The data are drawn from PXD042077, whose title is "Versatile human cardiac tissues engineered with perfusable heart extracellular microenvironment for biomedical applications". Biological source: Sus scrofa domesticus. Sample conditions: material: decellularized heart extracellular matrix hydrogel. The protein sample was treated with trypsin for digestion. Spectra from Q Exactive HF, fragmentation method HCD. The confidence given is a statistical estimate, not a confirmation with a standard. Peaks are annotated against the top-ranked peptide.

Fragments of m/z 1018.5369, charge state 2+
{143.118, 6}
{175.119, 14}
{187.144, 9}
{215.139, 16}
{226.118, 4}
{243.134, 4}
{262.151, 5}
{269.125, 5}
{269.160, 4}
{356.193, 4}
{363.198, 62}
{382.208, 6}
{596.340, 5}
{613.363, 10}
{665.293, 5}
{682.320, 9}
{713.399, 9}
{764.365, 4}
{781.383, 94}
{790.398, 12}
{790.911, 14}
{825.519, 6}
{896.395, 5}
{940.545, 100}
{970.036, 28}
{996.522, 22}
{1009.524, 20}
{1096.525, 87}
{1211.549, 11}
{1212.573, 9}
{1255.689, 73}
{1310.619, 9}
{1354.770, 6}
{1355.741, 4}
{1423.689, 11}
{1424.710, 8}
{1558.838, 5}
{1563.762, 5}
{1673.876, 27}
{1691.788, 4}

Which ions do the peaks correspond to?
175.119 (y1), 262.151 (y2), 363.198 (y3), 682.320 (y6), 781.383 (y7), 1096.525 (y10), 1211.549 (y11), 1310.619 (y12), 215.139 (b2), 613.363 (b5), 825.519 (b7), 940.545 (b8), 1255.689 (b11), 1558.838 (b14), 1673.876 (b15), 665.293 (y6-NH3), 596.340 (b5-NH3), 187.144 (a2), 1009.524 (p-H2O++), 243.134 (int. IE)

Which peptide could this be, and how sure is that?
TLIERLVDSLDVGFDTSR
Confidence: firm
Runners-up: n/a

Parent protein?
Collagen alpha-3(VI) chain (COL6A3, A0A8D0XST9), residues 1252 to 1269 (shared; other genes: 97).